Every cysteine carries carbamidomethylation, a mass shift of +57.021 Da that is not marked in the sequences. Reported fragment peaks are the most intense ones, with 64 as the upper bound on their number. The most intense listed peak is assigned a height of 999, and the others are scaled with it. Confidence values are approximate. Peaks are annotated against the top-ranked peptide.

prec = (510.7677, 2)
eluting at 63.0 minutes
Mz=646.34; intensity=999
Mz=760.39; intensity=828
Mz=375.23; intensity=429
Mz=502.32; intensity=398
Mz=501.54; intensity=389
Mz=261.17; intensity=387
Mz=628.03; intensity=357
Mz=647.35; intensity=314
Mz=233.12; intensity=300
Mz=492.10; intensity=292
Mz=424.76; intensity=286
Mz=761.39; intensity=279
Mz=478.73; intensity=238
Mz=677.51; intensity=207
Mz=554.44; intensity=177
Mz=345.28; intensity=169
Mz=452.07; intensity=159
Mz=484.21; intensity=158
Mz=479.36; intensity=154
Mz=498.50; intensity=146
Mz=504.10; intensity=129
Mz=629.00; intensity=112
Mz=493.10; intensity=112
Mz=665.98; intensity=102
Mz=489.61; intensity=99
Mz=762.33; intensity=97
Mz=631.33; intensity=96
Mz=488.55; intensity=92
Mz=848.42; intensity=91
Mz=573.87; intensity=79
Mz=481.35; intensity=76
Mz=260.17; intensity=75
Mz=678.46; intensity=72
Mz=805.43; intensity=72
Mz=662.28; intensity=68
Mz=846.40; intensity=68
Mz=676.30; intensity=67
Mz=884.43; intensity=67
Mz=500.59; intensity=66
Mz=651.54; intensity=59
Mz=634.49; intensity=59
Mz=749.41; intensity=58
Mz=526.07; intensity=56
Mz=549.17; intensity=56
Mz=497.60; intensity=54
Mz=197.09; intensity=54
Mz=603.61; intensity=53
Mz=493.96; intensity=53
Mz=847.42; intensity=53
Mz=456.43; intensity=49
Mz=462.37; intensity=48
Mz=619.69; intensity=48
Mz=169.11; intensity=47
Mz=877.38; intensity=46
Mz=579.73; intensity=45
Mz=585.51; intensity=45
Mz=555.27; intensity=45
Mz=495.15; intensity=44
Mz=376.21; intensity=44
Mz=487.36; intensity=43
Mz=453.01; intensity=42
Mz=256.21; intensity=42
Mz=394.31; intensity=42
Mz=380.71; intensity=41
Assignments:
mz,ion
233.12,a2
261.17,b2
345.28,y3
375.23,b3
376.21,b3 13C
380.71,y7²⁺
501.54,precursor-H2O²⁺
646.34,y6
647.35,y6 13C
676.30,b6
760.39,y7
761.39,y7 13C
846.40,b8
Sequences that fit:
- M[+15.9949]INPGFGIR (almost certain, 99%)
Modifications: oxidation on M1
Formula: C45H73N13O12S
Calculated monoisotopic mass: 1019.5222 Da
Precursor mass error: -1.4 ppm
Share of listed intensity explained: 45%
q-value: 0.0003
Residues whose order the peaks leave open: M1-I2, P4-F6, G7-I8

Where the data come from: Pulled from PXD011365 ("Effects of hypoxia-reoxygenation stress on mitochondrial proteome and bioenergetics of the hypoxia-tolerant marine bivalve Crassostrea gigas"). Source organism: Magallana gigas. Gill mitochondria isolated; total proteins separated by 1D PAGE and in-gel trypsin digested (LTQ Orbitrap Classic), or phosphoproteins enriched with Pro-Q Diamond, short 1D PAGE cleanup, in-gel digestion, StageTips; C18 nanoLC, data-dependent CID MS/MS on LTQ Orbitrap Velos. Sample details: material: gill mitochondria; extract: phosphoprotein-enriched mitochondrial proteins. Proteolysis was carried out with trypsin. Fragmentation was done with CID. Fragments were measured at unit resolution, so match them within 0.5 m/z.